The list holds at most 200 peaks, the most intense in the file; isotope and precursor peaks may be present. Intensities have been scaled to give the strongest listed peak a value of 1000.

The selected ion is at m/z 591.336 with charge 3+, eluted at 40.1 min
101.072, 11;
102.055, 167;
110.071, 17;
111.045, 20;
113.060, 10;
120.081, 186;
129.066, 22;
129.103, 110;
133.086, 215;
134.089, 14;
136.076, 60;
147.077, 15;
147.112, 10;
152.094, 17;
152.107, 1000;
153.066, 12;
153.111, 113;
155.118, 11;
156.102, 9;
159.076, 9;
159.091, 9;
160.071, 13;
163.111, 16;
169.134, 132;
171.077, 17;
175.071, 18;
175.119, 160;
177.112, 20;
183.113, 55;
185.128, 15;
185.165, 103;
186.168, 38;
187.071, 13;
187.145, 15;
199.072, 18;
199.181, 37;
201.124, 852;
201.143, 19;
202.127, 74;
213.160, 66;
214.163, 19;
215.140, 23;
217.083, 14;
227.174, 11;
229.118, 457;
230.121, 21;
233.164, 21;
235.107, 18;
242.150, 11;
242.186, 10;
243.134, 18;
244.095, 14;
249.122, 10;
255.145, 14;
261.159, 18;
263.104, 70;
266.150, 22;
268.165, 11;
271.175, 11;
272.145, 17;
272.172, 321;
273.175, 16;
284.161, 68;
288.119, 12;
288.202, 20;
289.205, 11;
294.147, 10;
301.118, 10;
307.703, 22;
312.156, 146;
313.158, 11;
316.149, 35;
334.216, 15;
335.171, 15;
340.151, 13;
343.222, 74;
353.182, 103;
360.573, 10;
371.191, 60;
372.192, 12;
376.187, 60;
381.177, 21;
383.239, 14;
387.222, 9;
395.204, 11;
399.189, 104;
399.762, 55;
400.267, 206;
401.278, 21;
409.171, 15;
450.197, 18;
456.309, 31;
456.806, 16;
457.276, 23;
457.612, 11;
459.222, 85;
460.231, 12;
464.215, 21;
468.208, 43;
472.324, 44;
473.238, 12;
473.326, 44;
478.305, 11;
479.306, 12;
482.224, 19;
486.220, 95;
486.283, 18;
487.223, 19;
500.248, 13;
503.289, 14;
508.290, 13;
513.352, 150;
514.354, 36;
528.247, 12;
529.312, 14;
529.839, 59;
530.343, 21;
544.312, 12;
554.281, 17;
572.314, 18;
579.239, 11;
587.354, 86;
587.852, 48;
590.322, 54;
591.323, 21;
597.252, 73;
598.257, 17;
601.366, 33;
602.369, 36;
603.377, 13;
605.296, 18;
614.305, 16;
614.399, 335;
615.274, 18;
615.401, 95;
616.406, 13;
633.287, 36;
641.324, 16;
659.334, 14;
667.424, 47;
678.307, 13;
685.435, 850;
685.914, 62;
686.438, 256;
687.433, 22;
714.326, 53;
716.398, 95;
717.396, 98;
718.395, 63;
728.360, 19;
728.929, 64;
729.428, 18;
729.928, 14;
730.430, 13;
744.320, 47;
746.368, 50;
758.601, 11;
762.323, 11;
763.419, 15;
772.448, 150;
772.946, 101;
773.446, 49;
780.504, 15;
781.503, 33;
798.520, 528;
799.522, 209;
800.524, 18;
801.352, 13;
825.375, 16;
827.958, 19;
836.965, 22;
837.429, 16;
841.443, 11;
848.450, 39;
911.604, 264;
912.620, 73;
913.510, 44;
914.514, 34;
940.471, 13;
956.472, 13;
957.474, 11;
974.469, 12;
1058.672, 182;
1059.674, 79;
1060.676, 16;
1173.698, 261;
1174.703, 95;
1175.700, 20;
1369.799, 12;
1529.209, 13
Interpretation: VESSK[+68.0262]DFLIATLKPR (almost certain)
Calculated mass: 1770.9880 Da; Bonds covered: 13 of 14; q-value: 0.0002; Protein: Fumarate reductase iron-sulfur subunit (frdB, P0AC49)
Matched peaks:
102.055: Imm-E
120.081: Imm-F
147.077: int(SS-CO)
175.071: int(SS)
175.119: y1
185.128: int(IA)
187.145: int(TL-CO)
199.072: int(ES-H2O)
199.181: int(LI-CO)
201.124: a2
202.127: a2+i
215.140: int(TL)
217.083: int(ES)
227.174: int(LI)
229.118: b2
230.121: b2+i
233.164: int(FL-CO)
235.107: int(DF-CO)
242.186: int(LK)
255.145: y2-NH3
261.159: int(FL)
263.104: int(DF)
266.150: int(SK[+68.0262]-H2O)
272.172: y2
273.175: y2+i
284.161: int(SK[+68.0262])
307.703: y5²⁺
312.156: int(K[+68.0262]D)
313.158: int(K[+68.0262]D)+i
316.149: b3
334.216: y6-H2O²⁺
343.222: y6²⁺
353.182: int(SSK[+68.0262]-H2O)
371.191: int(SSK[+68.0262])
372.192: int(SSK[+68.0262])+i
376.187: int(DFL)
381.177: int(SK[+68.0262]D-H2O)
383.239: y3-NH3
399.189: int(SK[+68.0262]D)
399.762: y7²⁺
400.267: y3
456.309: y8²⁺
456.806: y8²⁺+i
459.222: int(K[+68.0262]DF)
486.220: int(SSK[+68.0262]D)
487.223: int(SSK[+68.0262]D)+i
513.352: y4
514.354: y4+i
529.839: y9²⁺
530.343: y9²⁺+i
587.354: y10²⁺
587.852: y10²⁺+i
614.399: y5
615.401: y5+i
616.406: y5+2i
667.424: y6-H2O
685.435: y6
686.438: y6+i
714.326: b6
728.929: y12²⁺
729.428: y12²⁺+i
729.928: y12²⁺+2i
730.430: y12²⁺+3i
772.448: y13²⁺
772.946: y13²⁺+i
773.446: y13²⁺+2i
780.504: y7-H2O
798.520: y7
799.522: y7+i
800.524: y7+2i
827.958: y14-H2O²⁺
836.965: y14²⁺
911.604: y8
956.472: b8-H2O
957.474: b8-H2O+i
1058.672: y9
1059.674: y9+i
1060.676: y9+2i
1173.698: y10
1174.703: y10+i
1175.700: y10+2i

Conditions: Origin (species): Escherichia coli. Recorded for this sample: material: whole-cell protein; genotype: wild type; extract: crotonyl-lysine peptide enrichment. Proteins were cut into peptides with trypsin. Mass spectrometer Q Exactive, fragmentation HCD.